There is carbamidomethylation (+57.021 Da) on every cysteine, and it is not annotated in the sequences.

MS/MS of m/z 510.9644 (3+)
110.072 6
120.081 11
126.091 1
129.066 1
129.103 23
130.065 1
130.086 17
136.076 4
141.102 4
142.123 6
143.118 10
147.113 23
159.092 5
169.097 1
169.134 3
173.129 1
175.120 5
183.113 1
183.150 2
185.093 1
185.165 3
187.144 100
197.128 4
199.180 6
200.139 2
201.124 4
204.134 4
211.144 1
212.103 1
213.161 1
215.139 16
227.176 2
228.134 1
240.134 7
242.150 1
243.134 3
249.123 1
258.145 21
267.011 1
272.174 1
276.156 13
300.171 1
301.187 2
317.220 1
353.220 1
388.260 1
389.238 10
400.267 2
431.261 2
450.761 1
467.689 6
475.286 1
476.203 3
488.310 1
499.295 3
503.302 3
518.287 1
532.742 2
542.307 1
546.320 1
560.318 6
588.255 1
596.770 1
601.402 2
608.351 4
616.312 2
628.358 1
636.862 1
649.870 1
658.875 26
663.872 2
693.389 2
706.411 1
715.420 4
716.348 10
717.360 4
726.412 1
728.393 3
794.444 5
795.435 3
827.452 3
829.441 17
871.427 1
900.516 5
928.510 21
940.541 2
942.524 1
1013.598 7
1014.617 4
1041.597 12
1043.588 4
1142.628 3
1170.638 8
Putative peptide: TLTTLREDLVLEK [secure]
PTMs: none | Monoisotopic mass: 1529.8665 Da | Error: +3.2 ppm | Bond coverage: 8 of 12 | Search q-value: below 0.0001 | Protein: Protein Daple (CCDC88C, Q9P219) | Location: 906-918 | Measured neutral mass: 1529.871 Da | Residues whose order the peaks leave open: T4-D8
Peaks accounted for: 129.103 y1-H2O, 130.086 y1-NH3, 147.113 y1, 185.165 internal LV-CO, 187.144 a2, 197.128 b2-H2O, 213.161 internal LV, 215.139 b2, 243.134 internal LE, 258.145 y2-H2O, 276.156 y2, 389.238 y3, 488.310 y4, 601.402 y5, 608.351 y10(2+), 628.358 b11(2+), 649.870 y11-H2O(2+), 658.875 y11(2+), 706.411 y12-H2O(2+), 715.420 y12(2+), 827.452 y7-H2O, 1043.588 b9, 1142.628 b10

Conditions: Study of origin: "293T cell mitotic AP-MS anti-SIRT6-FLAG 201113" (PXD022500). This one is from Homo sapiens. The study asks how SIRT6 and the anaphase-promoting complex (APC/C) regulate each other during mitosis. HEK293T cells stably expressing FLAG-tagged SIRT6 or an empty vector were arrested in mitosis with paclitaxel, and anti-FLAG immunoprecipitates were analysed by affinity purification mass spectrometry to find SIRT6 interaction partners. Peptides were produced with trypsin as the protease. Fragmentation by HCD; spectra measured on Q Exactive HF.